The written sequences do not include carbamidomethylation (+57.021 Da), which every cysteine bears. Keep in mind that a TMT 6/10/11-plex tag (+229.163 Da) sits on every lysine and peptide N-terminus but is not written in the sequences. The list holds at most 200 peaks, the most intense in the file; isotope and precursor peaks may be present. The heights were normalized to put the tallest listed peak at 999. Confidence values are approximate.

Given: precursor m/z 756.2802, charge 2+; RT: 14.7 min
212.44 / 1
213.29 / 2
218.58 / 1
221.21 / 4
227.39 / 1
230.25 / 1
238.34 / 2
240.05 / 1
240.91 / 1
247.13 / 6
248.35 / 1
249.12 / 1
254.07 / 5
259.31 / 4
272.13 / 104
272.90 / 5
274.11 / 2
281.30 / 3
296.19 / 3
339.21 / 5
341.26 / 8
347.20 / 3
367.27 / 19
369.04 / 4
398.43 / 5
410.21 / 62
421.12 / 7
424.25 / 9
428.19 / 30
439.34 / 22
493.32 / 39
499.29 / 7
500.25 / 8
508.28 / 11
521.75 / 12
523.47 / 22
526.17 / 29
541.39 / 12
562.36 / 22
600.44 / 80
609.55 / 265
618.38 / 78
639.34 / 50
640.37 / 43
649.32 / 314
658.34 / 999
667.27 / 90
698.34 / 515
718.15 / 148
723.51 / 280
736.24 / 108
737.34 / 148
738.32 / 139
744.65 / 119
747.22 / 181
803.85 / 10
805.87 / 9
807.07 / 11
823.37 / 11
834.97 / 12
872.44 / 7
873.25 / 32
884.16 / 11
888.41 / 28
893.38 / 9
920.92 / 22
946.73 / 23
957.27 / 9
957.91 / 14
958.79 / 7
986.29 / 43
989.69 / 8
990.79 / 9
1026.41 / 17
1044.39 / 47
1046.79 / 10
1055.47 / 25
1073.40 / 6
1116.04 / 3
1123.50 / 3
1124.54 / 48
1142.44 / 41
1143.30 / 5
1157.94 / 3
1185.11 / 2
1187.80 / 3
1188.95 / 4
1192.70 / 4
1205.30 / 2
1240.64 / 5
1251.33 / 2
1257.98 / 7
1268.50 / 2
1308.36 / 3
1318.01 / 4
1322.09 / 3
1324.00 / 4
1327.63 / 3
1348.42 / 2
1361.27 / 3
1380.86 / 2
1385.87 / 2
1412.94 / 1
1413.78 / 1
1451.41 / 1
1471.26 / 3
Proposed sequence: HGS(ph)S(ph)DISS(ph)PR
Reliability: fairly high, 90%
Competing matches: HGS(ph)S(ph)DIS(ph)SPR (very low, 5%)
Modified residues: phosphorylation on S3, phosphorylation on S4 and phosphorylation on S8
Error: -0.0 ppm
Intensity explained: 19%
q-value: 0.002
Source protein: BUD13 homolog (BUD13, Q9BRD0)
Taxon: Homo sapiens
Neutral mass: 1510.546 Da
Matched peaks, assuming the first: y2 at 272.13, y4-H3PO4 at 428.19, y3 at 439.34, b3-H3PO4 at 493.32, y4 at 526.17, y5 at 639.34, y6-H2O at 736.24, y6-NH3 at 737.34, p-H2O^2+ at 747.22, b5 at 873.25, b6-H3PO4 at 888.41, b6 at 986.29, b7-H2O at 1055.47, b8-H3PO4 at 1142.44, b8-H3PO4 isotope at 1143.30

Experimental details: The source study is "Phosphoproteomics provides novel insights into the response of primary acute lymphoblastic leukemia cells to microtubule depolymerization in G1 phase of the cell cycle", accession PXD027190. The specimen is from Homo sapiens. The digest was prepared with trypsin. The experiment used Orbitrap Fusion Lumos as its mass spectrometer. Fragment tolerance: 0.5 m/z.